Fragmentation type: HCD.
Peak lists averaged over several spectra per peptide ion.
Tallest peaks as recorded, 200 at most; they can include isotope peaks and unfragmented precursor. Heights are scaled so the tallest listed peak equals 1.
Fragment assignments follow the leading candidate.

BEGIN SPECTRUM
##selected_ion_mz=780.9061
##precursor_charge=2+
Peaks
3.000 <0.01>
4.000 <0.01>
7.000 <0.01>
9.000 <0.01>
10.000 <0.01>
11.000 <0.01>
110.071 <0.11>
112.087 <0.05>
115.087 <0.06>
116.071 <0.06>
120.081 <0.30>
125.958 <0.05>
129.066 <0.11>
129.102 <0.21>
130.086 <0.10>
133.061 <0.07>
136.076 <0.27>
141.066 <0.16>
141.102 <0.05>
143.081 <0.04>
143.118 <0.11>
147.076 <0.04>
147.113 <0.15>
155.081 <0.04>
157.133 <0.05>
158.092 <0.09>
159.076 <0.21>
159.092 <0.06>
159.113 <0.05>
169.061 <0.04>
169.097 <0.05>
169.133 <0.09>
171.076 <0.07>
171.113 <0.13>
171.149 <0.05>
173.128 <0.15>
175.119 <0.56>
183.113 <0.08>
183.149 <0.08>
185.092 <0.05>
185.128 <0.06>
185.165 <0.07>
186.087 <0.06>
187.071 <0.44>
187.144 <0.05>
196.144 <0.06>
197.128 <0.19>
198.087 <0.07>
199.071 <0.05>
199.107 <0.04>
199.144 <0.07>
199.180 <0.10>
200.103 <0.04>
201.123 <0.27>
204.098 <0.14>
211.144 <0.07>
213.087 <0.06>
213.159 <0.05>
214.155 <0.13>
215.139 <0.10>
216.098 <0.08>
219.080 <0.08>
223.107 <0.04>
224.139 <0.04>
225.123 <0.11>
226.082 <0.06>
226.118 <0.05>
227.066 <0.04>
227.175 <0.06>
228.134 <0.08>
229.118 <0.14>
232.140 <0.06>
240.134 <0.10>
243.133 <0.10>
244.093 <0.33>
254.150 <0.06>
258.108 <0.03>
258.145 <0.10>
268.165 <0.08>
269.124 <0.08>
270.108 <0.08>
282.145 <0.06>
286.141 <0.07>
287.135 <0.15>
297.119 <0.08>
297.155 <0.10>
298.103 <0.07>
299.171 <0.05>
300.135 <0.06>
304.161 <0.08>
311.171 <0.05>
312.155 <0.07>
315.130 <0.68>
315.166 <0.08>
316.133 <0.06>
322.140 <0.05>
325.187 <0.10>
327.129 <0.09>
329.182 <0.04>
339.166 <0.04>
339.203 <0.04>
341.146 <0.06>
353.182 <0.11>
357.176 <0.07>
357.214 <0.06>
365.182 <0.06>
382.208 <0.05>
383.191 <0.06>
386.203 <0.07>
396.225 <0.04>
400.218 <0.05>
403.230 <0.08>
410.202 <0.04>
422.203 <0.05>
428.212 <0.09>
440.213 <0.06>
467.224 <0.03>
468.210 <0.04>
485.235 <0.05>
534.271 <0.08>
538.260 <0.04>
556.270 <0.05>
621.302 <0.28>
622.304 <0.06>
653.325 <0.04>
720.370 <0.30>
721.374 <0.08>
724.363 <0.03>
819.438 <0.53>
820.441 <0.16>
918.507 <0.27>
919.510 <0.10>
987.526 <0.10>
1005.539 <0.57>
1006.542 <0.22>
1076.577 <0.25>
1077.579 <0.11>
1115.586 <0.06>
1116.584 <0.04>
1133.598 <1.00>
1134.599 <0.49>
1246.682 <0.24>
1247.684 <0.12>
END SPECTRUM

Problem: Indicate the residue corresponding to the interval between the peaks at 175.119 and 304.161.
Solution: Gap: 129.042 | Match: glutamate (E) | Residue mass: 129.043

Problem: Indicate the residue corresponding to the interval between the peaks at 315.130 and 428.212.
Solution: That is a gap of 113.082, so it matches leucine or isoleucine (L/I) (residue mass 113.084).

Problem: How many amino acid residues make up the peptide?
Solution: Number of residues: 15.

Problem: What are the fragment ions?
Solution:
112.087 → immonium R-NH3
129.066 → internal GA
143.118 → internal LG-CO
158.092 → y1-NH3
159.076 → a2
169.061 → b2-H2O
171.113 → internal LG
171.149 → internal VV-CO
175.119 → y1
187.071 → b2
198.087 → internal GAS-H2O
199.144 → internal VV
201.123 → internal VE-CO
216.098 → internal GAS
219.080 → internal SM
229.118 → internal VE
240.134 → internal ASV-H2O
244.093 → internal DQ
258.145 → internal ASV
287.135 → a3
297.119 → b3-H2O
298.103 → b3-NH3
299.171 → internal QLG
304.161 → y2
315.130 → b3
315.166 → internal GASV
316.133 → b3 isotope
329.182 → internal LGAS
357.176 → internal DQL
357.214 → internal ASVV
386.203 → y3-NH3
400.218 → a4
403.230 → y3
410.202 → b4-H2O
428.212 → b4
467.224 → b5-H2O
468.210 → b5-NH3
485.235 → b5
534.271 → y4
538.260 → b6-H2O
556.270 → b6
621.302 → y5
622.304 → y5 isotope
720.370 → y6
721.374 → y6 isotope
724.363 → b8-H2O
819.438 → y7
820.441 → y7 isotope
918.507 → y8
919.510 → y8 isotope
987.526 → y9-H2O
1005.539 → y9
1006.542 → y9 isotope
1076.577 → y10
1077.579 → y10 isotope
1115.586 → y11-H2O
1116.584 → y11-H2O isotope
1133.598 → y11
1134.599 → y11 isotope
1246.682 → y12
1247.684 → y12 isotope

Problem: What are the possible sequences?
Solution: ADQLGASVVVSMVER, 99%

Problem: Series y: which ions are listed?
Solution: y1, y2, y3, y4, y5, y6, y7, y8, y9, y10, y11 and y12.

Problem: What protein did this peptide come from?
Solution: Lactose operon repressor (lacI, P03023), residues 87 to 101.

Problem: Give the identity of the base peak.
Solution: Ion y11 is the peak at m/z 1133.598: the last 11 residues (GASVVVSMVER), charge 1+.

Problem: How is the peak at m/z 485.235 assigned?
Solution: m/z 485.235, ion b5, the first 5 residues (ADQLG), charge 1+.